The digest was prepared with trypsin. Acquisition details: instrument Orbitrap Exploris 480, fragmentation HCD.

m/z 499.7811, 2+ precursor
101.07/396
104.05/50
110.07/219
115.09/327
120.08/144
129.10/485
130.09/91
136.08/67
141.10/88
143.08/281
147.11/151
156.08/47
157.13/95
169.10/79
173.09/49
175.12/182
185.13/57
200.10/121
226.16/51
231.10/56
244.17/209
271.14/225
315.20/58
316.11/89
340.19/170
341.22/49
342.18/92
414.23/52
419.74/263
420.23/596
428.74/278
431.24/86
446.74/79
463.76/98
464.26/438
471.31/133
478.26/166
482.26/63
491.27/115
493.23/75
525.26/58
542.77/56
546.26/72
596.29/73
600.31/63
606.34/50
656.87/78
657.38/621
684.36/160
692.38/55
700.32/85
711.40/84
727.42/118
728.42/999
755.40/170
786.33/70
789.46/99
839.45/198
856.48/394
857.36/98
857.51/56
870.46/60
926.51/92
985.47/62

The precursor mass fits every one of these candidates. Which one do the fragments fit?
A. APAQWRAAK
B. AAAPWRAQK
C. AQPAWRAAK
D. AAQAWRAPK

The answer is D.

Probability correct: 99%
Assignments:
| m/z | ion |
|---|---|
| 101.07 | Q immonium |
| 115.09 | a(2)+ |
| 129.10 | y(1)-H2O+ |
| 130.09 | y(1)-NH3+ |
| 141.10 | int AP-CO |
| 143.08 | b(2)+ |
| 147.11 | y(1)+ |
| 169.10 | int AP |
| 200.10 | int AQ |
| 226.16 | y(2)-H2O+ |
| 244.17 | y(2)+ |
| 271.14 | b(3)+ |
| 315.20 | y(3)+ |
| 342.18 | b(4)+ |
| 414.23 | int AWR |
| 420.23 | y(7)-NH3++ |
| 428.74 | y(7)++ |
| 464.26 | y(8)++ |
| 471.31 | y(4)+ |
| 491.27 | parent-NH3++ |
| 657.38 | y(5)+ |
| 684.36 | b(6)+ |
| 711.40 | y(6)-NH3+ |
| 728.42 | y(6)+ |
| 755.40 | b(7)+ |
| 839.45 | y(7)-NH3+ |
| 856.48 | y(7)+ |